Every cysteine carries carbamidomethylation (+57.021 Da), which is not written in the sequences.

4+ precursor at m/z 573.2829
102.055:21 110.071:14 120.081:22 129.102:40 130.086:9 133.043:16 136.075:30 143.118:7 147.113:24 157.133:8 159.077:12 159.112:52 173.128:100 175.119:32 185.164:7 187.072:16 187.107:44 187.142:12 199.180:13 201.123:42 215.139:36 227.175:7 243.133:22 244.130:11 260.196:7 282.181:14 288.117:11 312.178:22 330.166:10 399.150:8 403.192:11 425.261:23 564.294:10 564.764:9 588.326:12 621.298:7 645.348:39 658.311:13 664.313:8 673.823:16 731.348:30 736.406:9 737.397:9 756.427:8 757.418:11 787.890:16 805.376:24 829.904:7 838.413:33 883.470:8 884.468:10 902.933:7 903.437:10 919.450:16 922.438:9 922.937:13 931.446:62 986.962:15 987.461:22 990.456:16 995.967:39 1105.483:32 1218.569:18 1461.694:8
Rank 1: VSLEGETIDKIDANCGYIHR
Estimated confidence: 0.99
Calculated monoisotopic mass: 2289.1059 Da
Mass error: -1.5 ppm
Bond coverage: 16 of 19
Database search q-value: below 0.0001
Protein's organism: Bacteroides intestinalis
Order not fixed by the main ion series: V1-S2, D9-K10, A13-N14
Ions assigned: 173.128 -> internal SL-CO, 931.446 -> y16++, 159.112 -> a2, 187.107 -> b2, 201.123 -> internal SL, 995.967 -> y17++, 645.348 -> y5, 215.139 -> internal TI, 838.413 -> y14++, 175.119 -> y1, 1105.483 -> y9, 731.348 -> y12++, 136.075 -> immonium Y, 805.376 -> y6, 425.261 -> y3, 243.133 -> internal LE, 987.461 -> y17-NH3++, 312.178 -> y2, 102.055 -> immonium E, 1218.569 -> y10, 990.456 -> y8, 787.890 -> y13++, 133.043 -> immonium C(cam), 187.072 -> internal EG, 986.962 -> y17-H2O++, 110.071 -> immonium H, 282.181 -> b3-H2O, 922.937 -> y16-NH3++, 588.326 -> y4, 159.077 -> internal EG-CO, 187.142 -> internal TI-CO, 244.130 -> internal DK, 288.117 -> internal GET, 403.192 -> y6++, 903.437 -> y15++ isotope, 330.166 -> internal SLE, 922.438 -> y16-H2O++, 1461.694 -> y12, 664.313 -> y17+++, 829.904 -> y14-NH3++, 621.298 -> y16+++, 902.933 -> y15++

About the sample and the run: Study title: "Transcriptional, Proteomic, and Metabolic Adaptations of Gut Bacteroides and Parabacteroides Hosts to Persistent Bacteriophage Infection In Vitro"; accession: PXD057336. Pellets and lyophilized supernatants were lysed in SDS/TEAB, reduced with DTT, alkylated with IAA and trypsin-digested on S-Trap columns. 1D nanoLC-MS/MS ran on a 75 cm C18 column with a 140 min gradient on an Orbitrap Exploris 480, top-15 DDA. Proteins were subjected to digestion with trypsin. The peptide ions were fragmented by HCD; the mass spectrometer was Orbitrap Exploris 480.